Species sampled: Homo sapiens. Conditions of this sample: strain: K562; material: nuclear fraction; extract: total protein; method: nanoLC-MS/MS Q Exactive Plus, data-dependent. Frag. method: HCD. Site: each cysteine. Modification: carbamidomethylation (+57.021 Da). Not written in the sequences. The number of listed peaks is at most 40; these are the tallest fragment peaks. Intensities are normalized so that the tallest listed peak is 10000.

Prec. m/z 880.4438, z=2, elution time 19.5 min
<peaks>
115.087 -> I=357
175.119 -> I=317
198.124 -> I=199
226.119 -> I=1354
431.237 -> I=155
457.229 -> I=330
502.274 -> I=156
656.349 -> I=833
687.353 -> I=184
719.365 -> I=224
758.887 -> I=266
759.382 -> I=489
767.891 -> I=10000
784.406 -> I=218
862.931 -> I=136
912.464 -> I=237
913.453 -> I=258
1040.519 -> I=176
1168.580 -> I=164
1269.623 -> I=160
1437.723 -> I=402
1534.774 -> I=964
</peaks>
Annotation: 175.119 [y1 +R], 431.237 [y3 +QQ], 656.349 [y5 +PQ], 784.406 [y6 +Q], 912.464 [y7 +Q], 1040.519 [y8 +Q], 1168.580 [y9 +Q], 1269.623 [y10 +T], 1437.723 [y12 +PA], 719.365 [y12++], 1534.774 [y13 +P], 767.891 [y13++], 226.119 [b2 +PQ], 758.887 [y13-H2O++], 759.382 [y13-NH3++], 198.124 [a2]
Best candidate: PQPPATQQQQPQQQR
Probability correct: 99%
Modifications: none | Calculated mass: 1758.8761 Da | Error: -1.8 ppm | Bond coverage: 10 of 14 | Observed mass: 1758.873 Da | Residues the ladder does not order: P1-Q2, P4-A5, P11-Q12